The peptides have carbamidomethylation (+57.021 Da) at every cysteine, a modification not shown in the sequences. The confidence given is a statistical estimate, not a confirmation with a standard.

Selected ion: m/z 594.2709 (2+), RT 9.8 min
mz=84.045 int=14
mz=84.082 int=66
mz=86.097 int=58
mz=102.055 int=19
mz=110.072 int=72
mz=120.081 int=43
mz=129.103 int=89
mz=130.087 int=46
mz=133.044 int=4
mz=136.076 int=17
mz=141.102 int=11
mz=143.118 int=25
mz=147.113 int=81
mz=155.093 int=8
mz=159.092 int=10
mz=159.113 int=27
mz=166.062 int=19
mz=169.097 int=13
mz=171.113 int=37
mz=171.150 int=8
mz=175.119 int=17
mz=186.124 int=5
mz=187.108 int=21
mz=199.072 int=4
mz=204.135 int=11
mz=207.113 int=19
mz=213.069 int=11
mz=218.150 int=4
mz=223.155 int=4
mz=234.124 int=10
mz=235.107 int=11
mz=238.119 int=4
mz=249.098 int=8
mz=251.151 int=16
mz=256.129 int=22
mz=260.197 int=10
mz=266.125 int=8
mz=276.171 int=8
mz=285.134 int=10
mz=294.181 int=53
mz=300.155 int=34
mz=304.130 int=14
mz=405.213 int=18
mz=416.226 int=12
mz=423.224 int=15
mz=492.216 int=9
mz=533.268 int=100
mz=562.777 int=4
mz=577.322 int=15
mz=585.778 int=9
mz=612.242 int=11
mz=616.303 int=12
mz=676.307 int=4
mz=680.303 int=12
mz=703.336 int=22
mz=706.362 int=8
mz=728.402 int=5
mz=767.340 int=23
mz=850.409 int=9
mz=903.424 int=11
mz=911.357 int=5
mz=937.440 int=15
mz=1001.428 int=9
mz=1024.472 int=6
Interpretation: VSSFSM(+15.99)PSSSR (confident, 99%)
PTMs: oxidation on M6 | Chemical formula: C48H78N14O19S | Precursor error: -1.3 ppm | Explained intensity: 28% | Bond coverage: 5 of 10 | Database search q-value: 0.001 | Taxon: Mus musculus | Neutral mass: 1186.527 Da | Order not fixed by the main ion series: V1-S2, S3-F4, P7-S10
What each peak is: 120.081 (Imm-F), 159.113 (a2), 169.097 (b2-H2O), 175.119 (y1), 187.108 (b2), 256.129 (b3-H2O), 492.216 (y9-H2O++), 533.268 (y5), 616.303 (y6-CH4SO), 680.303 (y6), 703.336 (y7-CH4SO), 767.340 (y7), 850.409 (y8-CH4SO), 937.440 (y9-CH4SO), 1001.428 (y9), 1024.472 (y10-CH4SO)

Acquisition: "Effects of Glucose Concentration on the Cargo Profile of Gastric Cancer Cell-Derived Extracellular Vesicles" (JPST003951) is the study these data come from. The sample was sourced from Mus musculus. Sample details: strain: GAN-KP gastric cancer cells; material: extracellular vesicles from conditioned medium. The sample was digested using trypsin. Analysis was carried out on Q Exactive.